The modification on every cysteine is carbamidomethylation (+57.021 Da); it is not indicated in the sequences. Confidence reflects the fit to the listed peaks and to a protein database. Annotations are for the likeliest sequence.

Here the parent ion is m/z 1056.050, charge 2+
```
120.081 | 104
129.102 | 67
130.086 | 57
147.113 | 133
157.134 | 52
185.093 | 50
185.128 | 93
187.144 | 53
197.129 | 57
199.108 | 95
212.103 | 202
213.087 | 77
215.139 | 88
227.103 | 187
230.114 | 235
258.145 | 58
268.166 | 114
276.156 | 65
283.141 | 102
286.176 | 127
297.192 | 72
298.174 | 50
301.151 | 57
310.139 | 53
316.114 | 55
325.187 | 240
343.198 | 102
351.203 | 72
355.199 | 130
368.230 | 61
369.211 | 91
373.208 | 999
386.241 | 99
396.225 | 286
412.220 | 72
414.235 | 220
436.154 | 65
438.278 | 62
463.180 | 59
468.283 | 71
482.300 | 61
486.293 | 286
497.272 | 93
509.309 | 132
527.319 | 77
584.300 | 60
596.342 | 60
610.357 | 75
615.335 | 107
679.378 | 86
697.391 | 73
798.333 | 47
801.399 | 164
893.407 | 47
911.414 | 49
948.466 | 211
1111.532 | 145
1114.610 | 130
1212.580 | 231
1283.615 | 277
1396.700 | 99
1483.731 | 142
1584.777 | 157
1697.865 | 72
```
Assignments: 147.113 -> y1, 276.156 -> y2, 373.208 -> y3, 486.293 -> y4, 615.335 -> y5, 801.399 -> y7, 948.466 -> y8, 1111.532 -> y9, 1212.580 -> y10, 1283.615 -> y11, 1396.700 -> y12, 1483.731 -> y13, 1584.777 -> y14, 1697.865 -> y15, 230.114 -> b3, 343.198 -> b4, 414.235 -> b5, 527.319 -> b6, 129.102 -> y1-H2O, 130.086 -> y1-NH3, 258.145 -> y2-H2O, 355.199 -> y3-H2O, 468.283 -> y4-H2O, 212.103 -> b3-H2O, 325.187 -> b4-H2O, 396.225 -> b5-H2O, 509.309 -> b6-H2O, 610.357 -> b7-H2O, 697.391 -> b8-H2O, 386.241 -> a5, 157.134 -> int(LA-CO), 185.128 -> int(LA), 187.144 -> int(TL-CO), 197.129 -> int(TL-H2O), 199.108 -> int(PE-CO), 215.139 -> int(TL), 227.103 -> int(PE), 268.166 -> int(ATL-H2O), 286.176 -> int(ATL), 316.114 -> int(GEE), 463.180 -> int(FGEE), 120.081 -> immonium F
Leading candidate: GATLALTSLATYFGEELPEK
Probability correct: 0.99
Mods: none | Chemical formula: C96H151N21O32 | Calculated mass: 2110.0834 Da | Intensity explained: 81%

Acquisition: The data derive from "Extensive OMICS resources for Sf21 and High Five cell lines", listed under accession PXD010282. Organisms in this study: Spodoptera frugiperda and Trichoplusia ni. Sample conditions: strain: Sf21; material: cells; extract: tryptic peptides, high pH reversed-phase prefractionated; method: MaxQuant Andromeda peak list, HCD FTMS. Cleaved with trypsin. Fragment peaks have been charge-reduced to 1+ wherever their charge could be determined.